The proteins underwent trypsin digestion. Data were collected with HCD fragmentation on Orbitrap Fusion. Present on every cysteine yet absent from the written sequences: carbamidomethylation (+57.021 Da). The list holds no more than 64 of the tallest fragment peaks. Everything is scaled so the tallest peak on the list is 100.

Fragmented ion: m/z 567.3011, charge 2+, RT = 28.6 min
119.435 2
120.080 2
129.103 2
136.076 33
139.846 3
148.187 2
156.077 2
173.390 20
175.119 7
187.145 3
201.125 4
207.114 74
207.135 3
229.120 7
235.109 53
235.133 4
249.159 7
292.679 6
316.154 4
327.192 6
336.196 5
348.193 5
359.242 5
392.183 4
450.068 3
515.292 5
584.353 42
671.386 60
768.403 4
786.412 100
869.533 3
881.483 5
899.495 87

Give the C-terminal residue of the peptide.
Arginine, R.

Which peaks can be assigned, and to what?
  175.119 y1 +R
  359.242 y3 +AI
  584.353 y5 +PQ
  292.679 y5++
  671.386 y6 +S
  336.196 y6++
  786.412 y7 +D
  899.495 y8 +L
  235.109 b2 +AY
  348.193 b3 +L
  327.192 y6-H2O++
  768.403 y7-H2O
  881.483 y8-H2O
  207.114 a2
  201.125 int. LD-CO
  229.120 int. LD
  392.183 int. YLD
  136.076 imm(Y)

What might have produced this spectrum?
AYLDSPQAIR
Estimated probability: 99%

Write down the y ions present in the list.
y1, y3, y5, y6, y7 and y8.

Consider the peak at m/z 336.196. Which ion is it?
The ion at m/z 336.196 is y6++, corresponding to the last 6 residues (SPQAIR), charge 2+.

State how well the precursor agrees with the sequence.
The theoretical value, m/z 567.3011, yields a relative error of 0.0 ppm.

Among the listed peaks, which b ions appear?
b2 and b3.